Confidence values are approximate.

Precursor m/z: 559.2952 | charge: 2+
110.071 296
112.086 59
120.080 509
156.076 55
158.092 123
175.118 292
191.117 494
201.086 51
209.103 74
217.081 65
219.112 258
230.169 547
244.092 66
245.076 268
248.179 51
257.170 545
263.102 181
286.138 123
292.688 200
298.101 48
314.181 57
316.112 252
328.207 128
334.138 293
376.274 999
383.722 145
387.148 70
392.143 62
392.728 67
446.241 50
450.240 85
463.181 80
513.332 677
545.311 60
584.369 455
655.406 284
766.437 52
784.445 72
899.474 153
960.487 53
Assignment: AFDEAAHK(tmt)
Match confidence: very high, 99%
Molecular formula: C47[13C]4H77N12[15N]O15; Monoisotopic mass: 1116.5767 Da; Mass error: -0.7 ppm; Bonds covered: 6 of 7; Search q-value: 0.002; Observed mass: 1116.576 Da
Marked peaks:
110.071 296 immonium H
112.086 59 ?
120.080 509 immonium F
156.076 55 ?
158.092 123 ?
175.118 292 ?
191.117 494 a2
201.086 51 internal EA
209.103 74 internal AH
217.081 65 internal DE-CO
219.112 258 b2
230.169 547 whole tag
244.092 66 ?
245.076 268 internal DE
248.179 51 ?
257.170 545 ?
263.102 181 internal FD
286.138 123 ?
292.688 200 ?
298.101 48 internal DEA-H2O
314.181 57 ?
316.112 252 internal DEA
328.207 128 y4++
334.138 293 b3
376.274 999 y1
383.722 145 y5-H2O++
387.148 70 internal DEAA
392.143 62 internal FDE
392.728 67 y5++
446.241 50 ?
450.240 85 y6++
463.181 80 b4
513.332 677 y2
545.311 60 ?
584.369 455 y3
655.406 284 y4
766.437 52 y5-H2O
784.445 72 y5
899.474 153 y6
960.487 53 ?

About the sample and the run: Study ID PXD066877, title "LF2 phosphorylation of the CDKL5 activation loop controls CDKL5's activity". Origin (species): Chlamydomonas reinhardtii. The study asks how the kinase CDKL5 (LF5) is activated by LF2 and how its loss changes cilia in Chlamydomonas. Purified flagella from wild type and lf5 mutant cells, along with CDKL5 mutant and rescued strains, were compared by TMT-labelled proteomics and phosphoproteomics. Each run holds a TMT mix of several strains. Recorded for this sample: method: TMT 6-plex, Q Exactive Plus. The proteins underwent trypsin digestion. MS2 fragmentation method: HCD.